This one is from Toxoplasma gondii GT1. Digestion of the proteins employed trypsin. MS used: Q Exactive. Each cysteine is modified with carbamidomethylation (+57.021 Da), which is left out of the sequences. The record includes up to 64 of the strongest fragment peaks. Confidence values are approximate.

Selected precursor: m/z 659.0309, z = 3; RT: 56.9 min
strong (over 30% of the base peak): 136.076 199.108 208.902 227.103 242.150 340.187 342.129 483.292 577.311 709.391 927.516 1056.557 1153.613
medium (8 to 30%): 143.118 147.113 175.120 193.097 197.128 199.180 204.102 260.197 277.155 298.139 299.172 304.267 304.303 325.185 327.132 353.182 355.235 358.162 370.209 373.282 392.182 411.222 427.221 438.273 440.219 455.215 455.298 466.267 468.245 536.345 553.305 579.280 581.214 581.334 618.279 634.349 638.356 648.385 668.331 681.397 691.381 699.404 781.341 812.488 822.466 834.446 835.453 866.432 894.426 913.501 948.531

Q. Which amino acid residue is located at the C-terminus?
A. Lysine (K).

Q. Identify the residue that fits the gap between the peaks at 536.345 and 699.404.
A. Difference 163.059, in line with tyrosine (Y) (residue mass 163.063).

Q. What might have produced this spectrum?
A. LQGLAPELPEDLYYLIK
Probability: 98%

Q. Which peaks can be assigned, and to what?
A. y1 +K at 147.113, y2 +I at 260.197, y3 +L at 373.282, y4 +Y at 536.345, y5 +Y at 699.404, y6 +L at 812.488, y7 +D at 927.516, y8 +E at 1056.557, y9 +P at 1153.613, y9^2+ at 577.311, b2 +LQ at 242.150, b3 +G at 299.172, b5 +LA at 483.292, b7 +PE at 709.391, b8 +L at 822.466, b5-NH3 at 466.267, b7-H2O at 691.381, a5 at 455.298, a7 at 681.397, internal-PE-CO at 199.108, internal-PE at 227.103, internal-LY at 277.155, internal-APE at 298.139, internal-YY at 327.132, internal-PEL at 340.187, internal-PED at 342.129, internal-EDL at 358.162, internal-QGLA at 370.209, internal-DLY at 392.182, internal-LAPE at 411.222, internal-LYY at 440.219, internal-LPED at 455.215, internal-LYYL at 553.305, internal-PEDLY at 618.279, internal-PEDLYY at 781.341, Imm-Y at 136.076

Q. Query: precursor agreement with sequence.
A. The m/z calculates to 659.0311, so the error is -0.3 ppm.